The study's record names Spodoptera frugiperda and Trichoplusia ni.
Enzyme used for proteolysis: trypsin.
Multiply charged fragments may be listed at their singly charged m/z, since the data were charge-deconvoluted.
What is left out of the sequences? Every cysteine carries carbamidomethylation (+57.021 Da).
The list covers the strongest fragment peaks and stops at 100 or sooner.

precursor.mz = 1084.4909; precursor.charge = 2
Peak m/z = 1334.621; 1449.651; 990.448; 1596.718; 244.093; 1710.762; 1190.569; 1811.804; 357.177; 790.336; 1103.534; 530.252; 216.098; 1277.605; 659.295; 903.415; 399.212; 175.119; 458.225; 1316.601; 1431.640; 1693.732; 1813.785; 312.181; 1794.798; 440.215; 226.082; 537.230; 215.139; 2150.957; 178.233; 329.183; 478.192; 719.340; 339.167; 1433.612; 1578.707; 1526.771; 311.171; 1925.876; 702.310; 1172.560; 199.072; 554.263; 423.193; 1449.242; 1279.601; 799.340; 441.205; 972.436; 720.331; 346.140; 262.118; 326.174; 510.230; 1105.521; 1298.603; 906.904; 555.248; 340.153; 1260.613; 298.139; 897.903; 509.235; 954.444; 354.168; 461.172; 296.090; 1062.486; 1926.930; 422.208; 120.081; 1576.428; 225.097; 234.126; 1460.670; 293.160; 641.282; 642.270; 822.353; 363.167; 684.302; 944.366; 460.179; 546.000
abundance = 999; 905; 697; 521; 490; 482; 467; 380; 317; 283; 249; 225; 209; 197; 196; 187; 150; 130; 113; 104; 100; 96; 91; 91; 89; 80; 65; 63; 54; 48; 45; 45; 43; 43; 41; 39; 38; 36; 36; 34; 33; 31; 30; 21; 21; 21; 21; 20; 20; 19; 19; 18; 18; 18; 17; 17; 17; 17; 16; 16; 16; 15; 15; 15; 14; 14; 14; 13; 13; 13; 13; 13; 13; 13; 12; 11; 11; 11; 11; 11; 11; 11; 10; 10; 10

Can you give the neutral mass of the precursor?
It is 2166.967 Da, since (m/z − 1.00728) × 2 gives that value.

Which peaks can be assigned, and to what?
mz,ion
175.119,y_1+
312.181,y_2+
399.212,y_3+
530.252,y_4+
659.295,y_5+
790.336,y_6+
903.415,y_7+
990.448,y_8+
1103.534,y_9+
1190.569,y_10+
1277.605,y_11+
1334.621,y_12+
1449.651,y_13+
1596.718,y_14+
1710.762,y_15+
1811.804,y_16+
244.093,b_2+
357.177,b_3+
458.225,b_4+
719.340,b_6+
641.282,y_5-H2O+
642.270,y_5-NH3+
972.436,y_8-H2O+
1172.560,y_10-H2O+
1316.601,y_12-H2O+
1431.640,y_13-H2O+
1578.707,y_14-H2O+
1693.732,y_15-NH3+
897.903,y_16-NH3++
954.444,y_17-NH3++
226.082,b_2-H2O+
339.167,b_3-H2O+
340.153,b_3-NH3+
440.215,b_4-H2O+
554.263,b_5-H2O+
555.248,b_5-NH3+
702.310,b_6-NH3+
216.098,a_2+
329.183,a_3+
215.139,int LT
225.097,int SH
234.126,int NF-CO
262.118,int NF
363.167,int TNF
478.192,int TNFD
120.081,F immonium

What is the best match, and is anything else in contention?
NELTNFDGSSISLMEMSHR (99%)